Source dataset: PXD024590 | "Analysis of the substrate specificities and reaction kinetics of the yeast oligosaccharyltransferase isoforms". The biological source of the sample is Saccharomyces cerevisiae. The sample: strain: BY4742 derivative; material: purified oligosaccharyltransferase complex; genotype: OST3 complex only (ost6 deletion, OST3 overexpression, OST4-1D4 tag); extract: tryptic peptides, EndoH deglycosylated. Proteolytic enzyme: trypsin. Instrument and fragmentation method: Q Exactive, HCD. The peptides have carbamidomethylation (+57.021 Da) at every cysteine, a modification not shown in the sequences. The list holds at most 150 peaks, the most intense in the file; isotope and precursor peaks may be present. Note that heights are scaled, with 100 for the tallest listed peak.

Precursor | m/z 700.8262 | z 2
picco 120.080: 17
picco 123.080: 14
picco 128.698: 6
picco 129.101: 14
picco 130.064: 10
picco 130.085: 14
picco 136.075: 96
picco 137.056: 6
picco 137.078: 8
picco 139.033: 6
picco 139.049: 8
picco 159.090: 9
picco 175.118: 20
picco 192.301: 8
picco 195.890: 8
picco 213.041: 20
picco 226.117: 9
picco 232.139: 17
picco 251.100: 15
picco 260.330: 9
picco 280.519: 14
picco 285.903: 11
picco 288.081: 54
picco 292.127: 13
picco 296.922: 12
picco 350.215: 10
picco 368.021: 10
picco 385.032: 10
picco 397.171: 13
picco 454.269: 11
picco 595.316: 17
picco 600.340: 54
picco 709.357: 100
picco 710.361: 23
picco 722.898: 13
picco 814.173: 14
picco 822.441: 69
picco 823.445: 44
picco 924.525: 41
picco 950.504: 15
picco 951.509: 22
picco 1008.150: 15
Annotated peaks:
y1 +R: 175.118
y2 +G: 232.139
y5 +SYL: 595.316
y6 +N: 709.357
y7 +I: 822.441
y8 +Q: 950.504
b3 +GDD: 288.081
internal SY: 251.100
internal YQ: 292.127
immonium Y: 136.075
immonium Y iso1: 137.078
y6 iso1: 710.361
y7 iso1: 823.445
ID: GDDYQINSYLGR (confidence 99%)
Modified residues: none; Molecular formula: C60H89N17O22; Mass error: +0.7 ppm; Intensity explained: 55%; Bond coverage: 7 of 11; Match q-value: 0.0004; Species: Saccharomyces cerevisiae; Observed mass: 1399.638 Da